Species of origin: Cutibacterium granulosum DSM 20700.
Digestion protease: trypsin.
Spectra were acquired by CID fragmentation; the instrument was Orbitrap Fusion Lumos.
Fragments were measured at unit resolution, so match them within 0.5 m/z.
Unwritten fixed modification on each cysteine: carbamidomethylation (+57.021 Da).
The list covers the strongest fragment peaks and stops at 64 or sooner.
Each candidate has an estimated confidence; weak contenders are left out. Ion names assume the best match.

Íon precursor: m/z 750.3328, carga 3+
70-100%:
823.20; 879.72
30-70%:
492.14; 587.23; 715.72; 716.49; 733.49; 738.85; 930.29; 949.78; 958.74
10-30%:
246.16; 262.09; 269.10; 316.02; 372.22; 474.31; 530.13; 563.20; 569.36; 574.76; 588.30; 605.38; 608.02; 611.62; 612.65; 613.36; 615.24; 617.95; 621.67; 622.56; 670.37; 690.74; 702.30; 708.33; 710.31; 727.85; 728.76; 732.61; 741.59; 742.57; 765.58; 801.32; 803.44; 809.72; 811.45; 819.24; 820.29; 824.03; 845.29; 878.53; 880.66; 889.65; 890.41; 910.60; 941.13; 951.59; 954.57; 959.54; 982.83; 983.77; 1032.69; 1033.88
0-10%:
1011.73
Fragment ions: 715.72 (y12²⁺); 765.58 (y13²⁺ +V); 879.72 (y15²⁺ +ID); 930.29 (y16²⁺ +T); 958.74 (y17²⁺ +G); 492.14 (b5); 605.38 (b6 +I); 819.24 (b8 +DV); 316.02 (b3-H2O); 801.32 (b8-H2O); 823.20 (y14²⁺ or b15²⁺)
Best hit: DSMGTIDVPADHYWGAQTER [0.90]
Mass error: -4.0 ppm
Cleavages seen: 6 of 19
Neutral mass: 2247.977 Da
Order not shown by the fragments: D1-M3, P9-R20